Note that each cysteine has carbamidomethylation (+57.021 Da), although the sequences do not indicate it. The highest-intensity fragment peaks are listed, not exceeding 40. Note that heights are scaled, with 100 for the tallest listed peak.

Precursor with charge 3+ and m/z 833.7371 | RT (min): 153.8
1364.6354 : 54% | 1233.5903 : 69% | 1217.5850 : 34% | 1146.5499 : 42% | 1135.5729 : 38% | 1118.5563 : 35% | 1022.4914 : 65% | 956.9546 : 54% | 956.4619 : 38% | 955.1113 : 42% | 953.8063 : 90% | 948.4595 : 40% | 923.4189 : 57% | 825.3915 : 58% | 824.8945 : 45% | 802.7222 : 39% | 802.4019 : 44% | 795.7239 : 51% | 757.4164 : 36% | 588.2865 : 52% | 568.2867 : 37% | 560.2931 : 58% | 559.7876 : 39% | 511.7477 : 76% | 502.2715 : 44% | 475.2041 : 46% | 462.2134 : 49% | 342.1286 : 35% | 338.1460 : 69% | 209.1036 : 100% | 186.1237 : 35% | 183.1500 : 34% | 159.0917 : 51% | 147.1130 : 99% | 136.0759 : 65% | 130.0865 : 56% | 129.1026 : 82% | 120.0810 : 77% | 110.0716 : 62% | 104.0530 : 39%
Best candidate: AHEHIFGMVLMN[Deamidated]DWSARDIQK
Assignment confidence: confident
Theoretical neutral mass: 2498.1835 Da; Mass error: +2.4 ppm; Share of listed intensity explained: 65%; Protein match: Fumarylacetoacetase (FAH, P16930); Residues: 221-241; Species: Homo sapiens; Order taken from the database: A1-H2, F6-M8, W14-Q20
What each peak is: 147.1130 y1 +K, 502.2715 y8^2, 1118.5563 y9 +D, 559.7876 y9^2, 1233.5903 y10 +N[Deamidated], 1364.6354 y11 +M, 956.4619 y16^2, 209.1036 b2 +AH, 338.1460 b3 +E, 475.2041 b4 +H, 588.2865 b5 +I, 923.4189 b8 +FGM, 462.2134 b8^2, 1022.4914 b9 +V, 511.7477 b9^2, 1135.5729 b10 +L, 568.2867 b10^2, 129.1026 y1-H2O, 130.0865 y1-NH3, 560.2931 a5, 104.0530 immonium M, 110.0716 immonium H, 120.0810 immonium F, 159.0917 immonium W

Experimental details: This one is from Homo sapiens. Sample details: method: Q Exactive, LC-MS/MS. Proteolytic enzyme: trypsin. Fragmentation method: HCD.